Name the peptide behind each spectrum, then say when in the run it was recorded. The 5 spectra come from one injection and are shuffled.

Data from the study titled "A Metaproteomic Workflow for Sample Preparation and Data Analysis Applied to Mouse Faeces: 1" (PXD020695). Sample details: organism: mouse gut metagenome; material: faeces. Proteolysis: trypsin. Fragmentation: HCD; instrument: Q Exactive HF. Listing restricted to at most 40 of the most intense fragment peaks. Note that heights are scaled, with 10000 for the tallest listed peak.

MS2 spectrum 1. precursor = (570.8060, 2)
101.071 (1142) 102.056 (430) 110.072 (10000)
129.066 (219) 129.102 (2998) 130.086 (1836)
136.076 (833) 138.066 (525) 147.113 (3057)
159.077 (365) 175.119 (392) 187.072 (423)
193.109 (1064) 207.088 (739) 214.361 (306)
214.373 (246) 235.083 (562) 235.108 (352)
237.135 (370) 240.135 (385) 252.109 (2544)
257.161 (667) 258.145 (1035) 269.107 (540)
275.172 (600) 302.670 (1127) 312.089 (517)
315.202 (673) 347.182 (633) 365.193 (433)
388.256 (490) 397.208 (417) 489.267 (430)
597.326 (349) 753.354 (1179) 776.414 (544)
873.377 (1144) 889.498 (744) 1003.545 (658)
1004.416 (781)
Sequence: HNLSATELQK - confident
Peak identities:
101.071 (1142)[immonium Q] 102.056 (430)[immonium E] 110.072 (10000)[immonium H]
129.066 (219)[none] 129.102 (2998)[y1-H2O] 130.086 (1836)[y1-NH3]
136.076 (833)[none] 138.066 (525)[none] 147.113 (3057)[y1]
159.077 (365)[SA internal] 175.119 (392)[none] 187.072 (423)[none]
193.109 (1064)[none] 207.088 (739)[none] 214.361 (306)[none]
214.373 (246)[none] 235.083 (562)[b2-NH3] 235.108 (352)[none]
237.135 (370)[none] 240.135 (385)[none] 252.109 (2544)[b2]
257.161 (667)[y2-H2O] 258.145 (1035)[y2-NH3] 269.107 (540)[none]
275.172 (600)[y2] 302.670 (1127)[none] 312.089 (517)[none]
315.202 (673)[none] 347.182 (633)[b3-H2O] 365.193 (433)[b3]
388.256 (490)[y3] 397.208 (417)[none] 489.267 (430)[none]
597.326 (349)[none] 753.354 (1179)[b7] 776.414 (544)[y7]
873.377 (1144)[none] 889.498 (744)[y8] 1003.545 (658)[y9]
1004.416 (781)[none]
Elution time: 13.5 minutes

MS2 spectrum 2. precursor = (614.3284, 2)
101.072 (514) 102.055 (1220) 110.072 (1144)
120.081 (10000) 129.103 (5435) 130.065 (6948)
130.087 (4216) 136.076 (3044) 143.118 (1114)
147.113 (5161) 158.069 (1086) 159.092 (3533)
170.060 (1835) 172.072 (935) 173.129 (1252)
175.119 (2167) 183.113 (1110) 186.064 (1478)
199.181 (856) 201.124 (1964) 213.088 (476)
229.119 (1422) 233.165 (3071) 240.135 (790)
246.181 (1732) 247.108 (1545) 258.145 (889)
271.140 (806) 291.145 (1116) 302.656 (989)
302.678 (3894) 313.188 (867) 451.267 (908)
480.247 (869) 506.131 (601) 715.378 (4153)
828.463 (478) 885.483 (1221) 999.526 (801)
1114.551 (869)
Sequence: LDNGLTYYIR - probable
Peak identities:
101.072 (514)[none] 102.055 (1220)[none] 110.072 (1144)[none]
120.081 (10000)[none] 129.103 (5435)[none] 130.065 (6948)[none]
130.087 (4216)[none] 136.076 (3044)[immonium Y] 143.118 (1114)[none]
147.113 (5161)[none] 158.069 (1086)[none] 159.092 (3533)[none]
170.060 (1835)[none] 172.072 (935)[none] 173.129 (1252)[none]
175.119 (2167)[y1] 183.113 (1110)[none] 186.064 (1478)[none]
199.181 (856)[none] 201.124 (1964)[a2] 213.088 (476)[none]
229.119 (1422)[b2] 233.165 (3071)[none] 240.135 (790)[none]
246.181 (1732)[none] 247.108 (1545)[none] 258.145 (889)[none]
271.140 (806)[none] 291.145 (1116)[none] 302.656 (989)[none]
302.678 (3894)[none] 313.188 (867)[none] 451.267 (908)[y3]
480.247 (869)[none] 506.131 (601)[none] 715.378 (4153)[y5]
828.463 (478)[y6] 885.483 (1221)[y7] 999.526 (801)[y8]
1114.551 (869)[y9]
Elution time: 63.8 minutes

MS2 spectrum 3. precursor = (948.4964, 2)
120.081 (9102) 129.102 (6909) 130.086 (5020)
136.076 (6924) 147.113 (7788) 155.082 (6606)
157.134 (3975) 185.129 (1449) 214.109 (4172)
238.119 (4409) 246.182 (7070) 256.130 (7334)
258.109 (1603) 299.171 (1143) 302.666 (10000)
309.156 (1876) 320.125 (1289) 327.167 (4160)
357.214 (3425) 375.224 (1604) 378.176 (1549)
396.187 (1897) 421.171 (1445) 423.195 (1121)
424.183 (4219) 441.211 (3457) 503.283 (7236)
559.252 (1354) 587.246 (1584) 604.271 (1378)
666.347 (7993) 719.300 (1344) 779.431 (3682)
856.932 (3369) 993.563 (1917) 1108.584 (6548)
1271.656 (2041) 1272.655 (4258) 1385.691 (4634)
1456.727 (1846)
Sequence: IAPGTANYDTLLYGAEVK - confident
Peak identities:
120.081 (9102)[none] 129.102 (6909)[y1-H2O] 130.086 (5020)[y1-NH3]
136.076 (6924)[immonium Y] 147.113 (7788)[y1] 155.082 (6606)[PG internal]
157.134 (3975)[a2] 185.129 (1449)[b2] 214.109 (4172)[none]
238.119 (4409)[PGT-H2O internal] 246.182 (7070)[y2] 256.130 (7334)[PGT internal]
258.109 (1603)[GAE internal] 299.171 (1143)[none] 302.666 (10000)[none]
309.156 (1876)[none] 320.125 (1289)[none] 327.167 (4160)[APGT internal]
357.214 (3425)[y3-H2O] 375.224 (1604)[y3] 378.176 (1549)[none]
396.187 (1897)[none] 421.171 (1445)[YGAE internal] 423.195 (1121)[none]
424.183 (4219)[none] 441.211 (3457)[PGTAN internal] 503.283 (7236)[y5]
559.252 (1354)[none] 587.246 (1584)[none] 604.271 (1378)[PGTANY internal]
666.347 (7993)[y6] 719.300 (1344)[none] 779.431 (3682)[y7]
856.932 (3369)[none] 993.563 (1917)[y9] 1108.584 (6548)[y10]
1271.656 (2041)[y11] 1272.655 (4258)[none] 1385.691 (4634)[y12]
1456.727 (1846)[y13]
Elution time: 81.6 minutes

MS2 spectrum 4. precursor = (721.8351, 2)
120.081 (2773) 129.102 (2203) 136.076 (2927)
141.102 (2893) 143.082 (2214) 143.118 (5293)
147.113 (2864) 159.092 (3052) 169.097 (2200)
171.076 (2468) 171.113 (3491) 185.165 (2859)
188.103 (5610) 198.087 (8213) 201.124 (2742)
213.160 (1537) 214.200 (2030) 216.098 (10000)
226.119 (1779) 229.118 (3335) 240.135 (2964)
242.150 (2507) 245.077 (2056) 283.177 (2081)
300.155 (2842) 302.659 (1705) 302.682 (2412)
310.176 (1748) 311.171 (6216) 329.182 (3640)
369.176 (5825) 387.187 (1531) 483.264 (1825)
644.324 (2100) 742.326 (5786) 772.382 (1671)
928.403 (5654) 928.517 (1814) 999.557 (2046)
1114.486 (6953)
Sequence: NTIWWTSDEYK - confident
Peak identities:
120.081 (2773)[none] 129.102 (2203)[y1-H2O] 136.076 (2927)[immonium Y]
141.102 (2893)[none] 143.082 (2214)[none] 143.118 (5293)[none]
147.113 (2864)[y1] 159.092 (3052)[immonium W] 169.097 (2200)[none]
171.076 (2468)[none] 171.113 (3491)[none] 185.165 (2859)[none]
188.103 (5610)[a2] 198.087 (8213)[b2-H2O] 201.124 (2742)[none]
213.160 (1537)[none] 214.200 (2030)[none] 216.098 (10000)[b2]
226.119 (1779)[none] 229.118 (3335)[none] 240.135 (2964)[none]
242.150 (2507)[none] 245.077 (2056)[DE internal] 283.177 (2081)[none]
300.155 (2842)[none] 302.659 (1705)[none] 302.682 (2412)[none]
310.176 (1748)[y2] 311.171 (6216)[b3-H2O] 329.182 (3640)[b3]
369.176 (5825)[none] 387.187 (1531)[none] 483.264 (1825)[none]
644.324 (2100)[none] 742.326 (5786)[y6] 772.382 (1671)[none]
928.403 (5654)[y7] 928.517 (1814)[none] 999.557 (2046)[none]
1114.486 (6953)[y8]
Elution time: 69.9 minutes

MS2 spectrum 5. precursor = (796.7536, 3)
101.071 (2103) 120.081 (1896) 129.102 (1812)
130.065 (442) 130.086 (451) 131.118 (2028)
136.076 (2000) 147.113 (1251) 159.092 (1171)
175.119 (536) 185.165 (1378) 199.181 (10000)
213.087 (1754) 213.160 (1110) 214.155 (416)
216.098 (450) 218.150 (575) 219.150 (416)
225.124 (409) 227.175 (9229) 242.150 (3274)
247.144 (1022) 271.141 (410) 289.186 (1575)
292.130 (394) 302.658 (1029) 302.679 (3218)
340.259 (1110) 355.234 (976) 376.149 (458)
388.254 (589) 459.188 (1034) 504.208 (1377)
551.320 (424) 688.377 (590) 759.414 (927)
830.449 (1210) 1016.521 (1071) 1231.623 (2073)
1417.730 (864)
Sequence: LIIQPDYQSVSQWAAHYVAAK - confident
Peak identities:
101.071 (2103)[immonium Q] 120.081 (1896)[none] 129.102 (1812)[y1-H2O]
130.065 (442)[none] 130.086 (451)[y1-NH3] 131.118 (2028)[none]
136.076 (2000)[immonium Y] 147.113 (1251)[y1] 159.092 (1171)[immonium W]
175.119 (536)[none] 185.165 (1378)[none] 199.181 (10000)[a2]
213.087 (1754)[PD internal] 213.160 (1110)[none] 214.155 (416)[IQ-CO internal]
216.098 (450)[QS internal] 218.150 (575)[y2] 219.150 (416)[none]
225.124 (409)[none] 227.175 (9229)[b2] 242.150 (3274)[IQ internal]
247.144 (1022)[none] 271.141 (410)[none] 289.186 (1575)[y3]
292.130 (394)[YQ internal] 302.658 (1029)[none] 302.679 (3218)[none]
340.259 (1110)[b3] 355.234 (976)[IIQ internal] 376.149 (458)[PDY internal]
388.254 (589)[y4] 459.188 (1034)[none] 504.208 (1377)[QPDY internal]
551.320 (424)[y5] 688.377 (590)[y6] 759.414 (927)[y7]
830.449 (1210)[y8] 1016.521 (1071)[y9] 1231.623 (2073)[y11]
1417.730 (864)[y13]
Elution time: 107.5 minutes